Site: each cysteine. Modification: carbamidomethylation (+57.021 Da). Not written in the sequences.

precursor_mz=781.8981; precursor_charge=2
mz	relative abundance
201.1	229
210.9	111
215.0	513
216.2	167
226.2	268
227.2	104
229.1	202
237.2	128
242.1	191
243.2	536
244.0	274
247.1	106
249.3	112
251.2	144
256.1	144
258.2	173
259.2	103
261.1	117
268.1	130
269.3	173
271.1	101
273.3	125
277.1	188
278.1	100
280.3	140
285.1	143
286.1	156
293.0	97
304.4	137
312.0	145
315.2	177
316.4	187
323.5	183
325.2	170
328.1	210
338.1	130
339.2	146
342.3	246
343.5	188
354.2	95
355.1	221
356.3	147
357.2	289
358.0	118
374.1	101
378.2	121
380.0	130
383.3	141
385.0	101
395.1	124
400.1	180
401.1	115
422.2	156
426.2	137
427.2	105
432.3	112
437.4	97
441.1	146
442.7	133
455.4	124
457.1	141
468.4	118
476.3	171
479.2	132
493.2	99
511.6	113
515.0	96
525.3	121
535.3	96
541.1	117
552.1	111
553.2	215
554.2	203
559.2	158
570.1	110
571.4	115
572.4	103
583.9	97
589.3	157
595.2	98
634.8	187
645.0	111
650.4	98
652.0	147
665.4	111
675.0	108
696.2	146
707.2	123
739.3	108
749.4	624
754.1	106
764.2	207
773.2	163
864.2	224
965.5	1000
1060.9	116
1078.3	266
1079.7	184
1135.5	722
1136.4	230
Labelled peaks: 476.3 [y(4)]; 589.3 [y(5)]; 749.4 [y(6)]; 965.5 [y(8)]; 1135.5 [y(10)]; 243.2 [b(2)]; 357.2 [b(3)]; 339.2 [b(3)-H2O]; 215.0 [a(2)]; 1136.4 [y(10) isotope]
Peptide: LENAGLTDCISTIR
Reliability: 99%
Molecular formula: C64H111N19O24S; Error: +3.0 ppm; Bonds covered: 7 of 13; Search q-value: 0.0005; Species: Bacillus subtilis

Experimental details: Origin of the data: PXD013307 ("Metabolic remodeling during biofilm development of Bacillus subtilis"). Sample species: Bacillus subtilis subsp. subtilis NCIB 3610 = ATCC 6051 = DSM 10. Sample conditions: strain: NCIB 3610; material: pellicle biofilm cells; time: 32 h. Digestion protease: trypsin. Fragmentation used: HCD. Expect fragment mass errors of up to 0.5 m/z.